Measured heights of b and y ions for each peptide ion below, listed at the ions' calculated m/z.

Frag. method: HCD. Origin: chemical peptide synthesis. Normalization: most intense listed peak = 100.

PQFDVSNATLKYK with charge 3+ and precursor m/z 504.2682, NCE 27
147.113 12 y1
226.119 62 b2
310.176 29 y2
326.705 21 y5^2+
362.224 17 y6^2+
373.187 12 b3
419.245 17 y7^2+
438.271 25 y3
462.761 21 y8^2+
488.214 79 b4
512.295 21 y9^2+
551.355 46 y4
569.809 17 y10^2+
587.282 58 b5
643.343 100 y11^2+
652.403 88 y5
674.314 21 b6
682.846 8 b12^2+
707.372 25 y12^2+
723.440 46 y6
788.357 25 b7
837.483 25 y7
859.394 8 b8
924.515 21 y8

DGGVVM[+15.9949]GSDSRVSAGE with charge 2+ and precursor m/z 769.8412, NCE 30
148.060 6 y1
173.056 5 b2
205.082 14 y2
230.077 60 b3
276.119 6 y3
329.146 80 b4
363.151 6 y4
428.214 19 b5
556.238 7 y11^2+
575.249 9 b6
605.772 25 y12^2+
618.321 5 y6
705.353 22 y7
820.380 11 y8
907.412 14 y9
964.433 100 y10
1111.468 69 y11
1176.531 7 b12
1210.537 37 y12
1263.563 5 b13

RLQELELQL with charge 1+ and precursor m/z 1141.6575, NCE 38
260.160 13 y2
270.192 21 b2
398.251 15 b3
502.287 6 y4
527.294 75 b4
640.378 17 b5
769.420 100 b6
882.504 38 b7
1010.563 26 b8

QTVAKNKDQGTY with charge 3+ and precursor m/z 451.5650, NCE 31
182.081 100 y1
230.114 6 b2
283.129 16 y2
329.182 2 b3
400.219 3 b4
443.243 5 b8^2+
477.238 4 y8^2+
507.272 1 b9^2+
512.757 10 y9^2+
535.783 3 b10^2+
562.291 8 y10^2+
586.307 4 b11^2+
612.815 6 y11^2+
642.357 2 b6
711.331 3 y6
825.374 7 y7
953.469 2 y8
1024.506 3 y9

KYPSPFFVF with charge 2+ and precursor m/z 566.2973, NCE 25
166.086 51 y1
265.155 27 y2
287.155 2 b5^2+
292.166 5 b2
360.689 5 b6^2+
389.218 1 b3
412.223 2 y3
434.224 24 b7^2+
476.250 4 b4
483.758 15 b8^2+
573.303 1 b5
656.344 5 y5
720.372 40 b6
743.376 2 y6
840.429 7 y7
867.440 100 b7
966.508 64 b8

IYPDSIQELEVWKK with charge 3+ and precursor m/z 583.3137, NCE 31
147.113 7 y1
275.208 9 y2
277.155 18 b2
401.745 2 y6^2+
461.287 12 y3
530.295 2 y8^2+
560.355 9 y4
586.837 1 y9^2+
630.353 10 y10^2+
687.867 8 y11^2+
689.398 12 y5
736.393 100 y12^2+
802.482 8 y6
817.925 7 y13^2+
931.525 11 y7
1059.583 13 y8
1172.667 3 y9
1259.699 5 y10
1374.726 4 y11

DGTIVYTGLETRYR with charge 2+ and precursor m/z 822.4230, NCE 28
175.119 9 y1
274.103 7 b3
338.182 2 y2
387.187 7 b4
447.743 2 y7^2+
486.256 4 b5
498.267 2 y8^2+
579.799 4 y9^2+
595.331 8 y4
629.333 3 y10^2+
685.875 2 y11^2+
724.374 1 y5
736.399 3 y12^2+
764.910 100 y13^2+
894.479 2 y7
920.472 1 b9
995.527 5 y8
1158.590 6 y9
1257.659 3 y10
1306.664 2 b12
1469.727 3 b13